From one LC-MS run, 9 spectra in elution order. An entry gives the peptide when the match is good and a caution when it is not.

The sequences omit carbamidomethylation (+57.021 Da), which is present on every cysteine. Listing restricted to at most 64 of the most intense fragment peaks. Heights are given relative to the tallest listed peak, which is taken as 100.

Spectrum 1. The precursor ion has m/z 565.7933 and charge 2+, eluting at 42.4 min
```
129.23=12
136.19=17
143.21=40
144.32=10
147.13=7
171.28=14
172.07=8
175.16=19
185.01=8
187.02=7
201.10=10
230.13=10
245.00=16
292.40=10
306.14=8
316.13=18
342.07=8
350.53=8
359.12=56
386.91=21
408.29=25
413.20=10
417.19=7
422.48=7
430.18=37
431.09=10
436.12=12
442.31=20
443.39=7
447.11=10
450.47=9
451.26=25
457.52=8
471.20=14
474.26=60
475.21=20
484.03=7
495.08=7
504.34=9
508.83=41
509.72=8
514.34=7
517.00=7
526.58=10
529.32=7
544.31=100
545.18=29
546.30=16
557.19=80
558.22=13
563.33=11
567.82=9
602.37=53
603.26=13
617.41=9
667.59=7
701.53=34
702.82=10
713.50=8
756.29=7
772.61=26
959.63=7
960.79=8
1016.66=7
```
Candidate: (+43.01)-ADEAVKGLER (prob. 90%)
Matched peaks: y1 175.16 | b2 230.13 | b3 359.12 | y7++ 386.91 | y3 417.19 | b4 430.18 | b4 isotope 431.09 | y8++ 451.26 | y4 474.26 | y4 isotope 475.21 | y9++ 508.83 | b5 529.32 | p-H2O++ 557.19 | y5 602.37 | y5 isotope 603.26 | y6 701.53 | y7 772.61 | y9 1016.66

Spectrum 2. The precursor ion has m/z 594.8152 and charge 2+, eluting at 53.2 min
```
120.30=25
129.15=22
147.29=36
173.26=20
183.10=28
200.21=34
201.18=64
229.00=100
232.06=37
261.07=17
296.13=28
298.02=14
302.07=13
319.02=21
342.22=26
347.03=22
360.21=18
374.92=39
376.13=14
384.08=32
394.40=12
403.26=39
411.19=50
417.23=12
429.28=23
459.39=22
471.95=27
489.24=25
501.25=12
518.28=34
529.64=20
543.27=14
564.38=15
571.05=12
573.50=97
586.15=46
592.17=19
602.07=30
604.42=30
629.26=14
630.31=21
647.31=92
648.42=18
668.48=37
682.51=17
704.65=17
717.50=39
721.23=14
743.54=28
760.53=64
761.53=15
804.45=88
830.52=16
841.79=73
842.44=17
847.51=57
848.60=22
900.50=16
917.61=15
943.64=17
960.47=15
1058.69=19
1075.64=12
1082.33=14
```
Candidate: IDLSLEDK(+43.01)GR (prob. 90%)
Matched peaks: a2 201.18 | b2 229.00 | y2 232.06 | b3 342.22 | y3 403.26 | b4-H2O 411.19 | b4 429.28 | y4-NH3 501.25 | y4 518.28 | p-H2O++ 586.15 | y5-H2O 629.26 | y5-NH3 630.31 | y5 647.31 | y5 isotope 648.42 | y6 760.53 | y6 isotope 761.53 | y7 847.51 | y7 isotope 848.60 | y8 960.47 | y9 1075.64

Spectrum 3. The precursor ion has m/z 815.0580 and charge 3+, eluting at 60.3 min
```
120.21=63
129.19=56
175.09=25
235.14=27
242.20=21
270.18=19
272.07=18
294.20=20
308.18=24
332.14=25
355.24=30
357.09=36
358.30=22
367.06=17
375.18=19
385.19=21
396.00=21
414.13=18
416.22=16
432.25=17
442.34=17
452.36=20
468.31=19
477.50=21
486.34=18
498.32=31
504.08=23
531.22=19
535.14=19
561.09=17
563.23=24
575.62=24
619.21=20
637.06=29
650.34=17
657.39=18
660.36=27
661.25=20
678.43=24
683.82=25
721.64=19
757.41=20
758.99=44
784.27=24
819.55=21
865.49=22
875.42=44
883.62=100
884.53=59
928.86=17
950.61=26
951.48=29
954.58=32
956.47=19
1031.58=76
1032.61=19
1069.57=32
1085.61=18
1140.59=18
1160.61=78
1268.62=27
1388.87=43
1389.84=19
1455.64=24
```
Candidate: FSDATGVPTIADGAANAN(+0.98)PHGMSLK (prob. 55%) or FSDATGVPTIADGAAN(+0.98)ANPHGMSLK (prob. 35%)
These differ only in where the modification sits.
Matched peaks for the leading candidate: immonium F 120.21 | y1-H2O 129.19 | b2 235.14 | y2-H2O 242.20 | b3-H2O 332.14 | y5 535.14 | a7 650.34 | b7-H2O 660.36 | b7 678.43 | b8-H2O 757.41 | y16++ 784.27 | y18++ 883.62 | y10 1069.57 | y11 1140.59 | y13 1268.62

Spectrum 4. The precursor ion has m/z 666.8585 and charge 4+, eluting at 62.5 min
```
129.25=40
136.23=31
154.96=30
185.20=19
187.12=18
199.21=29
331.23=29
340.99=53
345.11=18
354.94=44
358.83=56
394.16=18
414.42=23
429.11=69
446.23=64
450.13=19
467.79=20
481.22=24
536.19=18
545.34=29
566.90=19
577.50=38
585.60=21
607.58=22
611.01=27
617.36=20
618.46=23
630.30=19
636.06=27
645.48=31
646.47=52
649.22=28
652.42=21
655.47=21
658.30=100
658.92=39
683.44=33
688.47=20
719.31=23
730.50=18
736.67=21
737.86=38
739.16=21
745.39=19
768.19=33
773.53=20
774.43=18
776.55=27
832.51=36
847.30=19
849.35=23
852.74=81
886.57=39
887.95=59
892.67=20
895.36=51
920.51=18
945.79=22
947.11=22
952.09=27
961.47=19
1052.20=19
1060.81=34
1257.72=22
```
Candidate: FRALEASGEPVGGHPITSLVTVN(+0.98)GVR (prob. 98%)
Matched peaks: y3 331.23 | y4 446.23 | b9++ 481.22 | y5 545.34 | b5 617.36 | y6 646.47 | y21+++ 683.44 | b6 or y13-H2O++ 688.47 | y7 745.39 | b8 832.51 | y17++ 852.74 | y19++ 945.79 | b9 961.47 | b21++ 1060.81

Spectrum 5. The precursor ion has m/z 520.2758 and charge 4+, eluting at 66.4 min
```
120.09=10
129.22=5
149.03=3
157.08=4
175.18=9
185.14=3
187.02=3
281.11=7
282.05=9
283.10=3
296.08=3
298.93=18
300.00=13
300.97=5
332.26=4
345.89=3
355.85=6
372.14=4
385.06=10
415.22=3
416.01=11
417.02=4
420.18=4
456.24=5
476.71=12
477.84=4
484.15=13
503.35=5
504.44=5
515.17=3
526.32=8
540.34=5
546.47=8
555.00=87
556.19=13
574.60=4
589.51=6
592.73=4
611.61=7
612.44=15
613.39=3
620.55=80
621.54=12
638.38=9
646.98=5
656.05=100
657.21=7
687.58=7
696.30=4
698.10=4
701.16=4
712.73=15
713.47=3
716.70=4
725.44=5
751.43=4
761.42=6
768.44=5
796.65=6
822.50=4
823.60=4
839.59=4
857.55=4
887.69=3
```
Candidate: K(+43.01)PDGDVLAMGVIEEIHRR (prob. 40%) or (+43.01)-KPDGDVLAMGVIEEIHRR (prob. 20%)
These differ only in where the modification sits.
Matched peaks for the leading candidate: y1 175.18 | b7++ 385.06 | b9-H2O++ or y7++ 476.71 | y9++ 555.00 | y10++ or b12++ 620.55 | b6-NH3 638.38 | y11++ 656.05 | y12++ 712.73 | b7 768.44

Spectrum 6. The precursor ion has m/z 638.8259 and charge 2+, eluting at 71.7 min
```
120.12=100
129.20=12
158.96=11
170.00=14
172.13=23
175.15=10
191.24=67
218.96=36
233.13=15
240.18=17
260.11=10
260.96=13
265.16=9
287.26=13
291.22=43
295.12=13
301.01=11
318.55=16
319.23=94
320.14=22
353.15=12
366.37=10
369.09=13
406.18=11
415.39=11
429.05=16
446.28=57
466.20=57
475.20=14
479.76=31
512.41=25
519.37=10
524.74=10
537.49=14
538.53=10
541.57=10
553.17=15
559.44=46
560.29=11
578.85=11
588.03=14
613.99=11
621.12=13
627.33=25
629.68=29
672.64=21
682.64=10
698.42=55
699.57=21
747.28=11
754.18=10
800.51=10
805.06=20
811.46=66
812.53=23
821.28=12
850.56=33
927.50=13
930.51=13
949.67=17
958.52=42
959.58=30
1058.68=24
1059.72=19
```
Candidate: (+43.01)-GAFFLADTHVR (prob. 80%)
Matched peaks: immonium F 120.12 | b2 172.13 | y1 175.15 | a3 291.22 | b3 319.23 | b4 466.20 | y8++ 479.76 | y4 512.41 | y5 627.33 | y6 698.42 | y6 isotope 699.57 | b7-H2O 747.28 | y7 811.46 | y7 isotope 812.53 | y8 958.52 | y8 isotope 959.58

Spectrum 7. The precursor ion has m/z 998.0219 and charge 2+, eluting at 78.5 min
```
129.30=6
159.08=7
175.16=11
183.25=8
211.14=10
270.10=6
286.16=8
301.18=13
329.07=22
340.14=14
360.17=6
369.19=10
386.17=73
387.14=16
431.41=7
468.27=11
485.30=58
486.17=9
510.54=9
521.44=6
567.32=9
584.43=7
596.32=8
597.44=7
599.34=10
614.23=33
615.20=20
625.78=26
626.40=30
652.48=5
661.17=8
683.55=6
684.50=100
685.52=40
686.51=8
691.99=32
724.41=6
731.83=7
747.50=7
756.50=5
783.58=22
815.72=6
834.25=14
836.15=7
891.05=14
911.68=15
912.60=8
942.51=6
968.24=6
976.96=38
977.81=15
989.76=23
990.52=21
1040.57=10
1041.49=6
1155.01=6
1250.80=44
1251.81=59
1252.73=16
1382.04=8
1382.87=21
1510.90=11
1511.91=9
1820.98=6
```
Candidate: (+43.01)-GDLGVEMPLEQVPGVQKR (prob. 80%)
Matched peaks: y1 175.16 | y2-NH3 286.16 | a3 301.18 | b3 329.07 | b4-NH3 369.19 | b4 386.17 | b4 isotope 387.14 | y3 431.41 | b5-NH3 468.27 | b5 485.30 | b5 isotope 486.17 | b6-H2O 596.32 | b6 614.23 | y6 684.50 | y6 isotope 685.52 | y7 783.58 | y15++ 834.25 | y8 911.68 | y8 isotope 912.60 | y9 1040.57 | y9 isotope 1041.49 | y11 1250.80 | y13 1510.90 | y13 isotope 1511.91 | b17 1820.98

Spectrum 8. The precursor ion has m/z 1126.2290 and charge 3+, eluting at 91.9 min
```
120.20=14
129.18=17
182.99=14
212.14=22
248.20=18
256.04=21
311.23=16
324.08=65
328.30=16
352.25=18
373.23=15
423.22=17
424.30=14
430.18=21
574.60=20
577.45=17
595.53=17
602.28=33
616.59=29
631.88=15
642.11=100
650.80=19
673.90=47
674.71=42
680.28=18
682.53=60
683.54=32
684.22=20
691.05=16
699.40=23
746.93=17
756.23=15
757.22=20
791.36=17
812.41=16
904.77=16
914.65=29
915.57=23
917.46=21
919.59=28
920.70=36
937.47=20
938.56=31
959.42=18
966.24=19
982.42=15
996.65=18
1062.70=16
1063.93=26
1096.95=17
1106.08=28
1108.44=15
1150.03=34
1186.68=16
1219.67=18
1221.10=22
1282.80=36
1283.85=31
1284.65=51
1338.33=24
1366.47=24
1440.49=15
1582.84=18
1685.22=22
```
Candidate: unknown

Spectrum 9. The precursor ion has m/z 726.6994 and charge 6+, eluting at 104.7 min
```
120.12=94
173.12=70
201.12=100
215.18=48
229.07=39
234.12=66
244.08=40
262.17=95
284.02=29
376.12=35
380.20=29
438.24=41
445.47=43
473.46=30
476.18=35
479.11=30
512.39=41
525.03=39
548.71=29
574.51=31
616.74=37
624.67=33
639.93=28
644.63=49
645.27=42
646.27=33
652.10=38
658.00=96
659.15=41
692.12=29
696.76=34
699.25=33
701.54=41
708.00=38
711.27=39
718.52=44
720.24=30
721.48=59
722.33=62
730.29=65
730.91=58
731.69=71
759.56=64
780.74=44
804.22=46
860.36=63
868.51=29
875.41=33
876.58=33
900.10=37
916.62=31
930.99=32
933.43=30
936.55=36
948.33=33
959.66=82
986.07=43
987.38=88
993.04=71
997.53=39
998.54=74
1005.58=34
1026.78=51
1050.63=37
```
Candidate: NFNPMMATAAEVTVAQVEHLVEPGEIDPDHIHTPGIFIGR picked at isotope +2 (prob. 90%)
Matched peaks: immonium F 120.12 | a2 234.12 | b2 262.17 | b3 376.12 | y7++ 380.20 | y7 759.56 | y8 or y23+++ 860.36 | y9 997.53

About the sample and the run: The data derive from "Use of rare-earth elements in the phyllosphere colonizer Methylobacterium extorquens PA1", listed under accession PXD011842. The material is from Methylorubrum extorquens PA1. The study examines how rare-earth elements such as La3+ regulate methanol dehydrogenases and other proteins in the phyllosphere bacterium Methylobacterium extorquens PA1. Proteomes of bacteria recovered from Arabidopsis thaliana leaves (in planta) were compared with those of bacteria grown on plates, and La3+-regulated proteins were identified in defined media. Cells lysed in 8 M urea by sonication, reduced with TCEP, alkylated with iodoacetamide, trypsin-digested, C18-desalted; nanoLC on a 50 cm EASY-Spray C18 column, Orbitrap Fusion DDA top-speed with HCD and ion-trap MS2. Conditions of this sample: strain: PA1; material: bacterial cells. The protein sample was treated with trypsin for digestion. Acquired on Orbitrap Fusion with HCD. Fragments were measured at unit resolution, so match them within 0.5 m/z.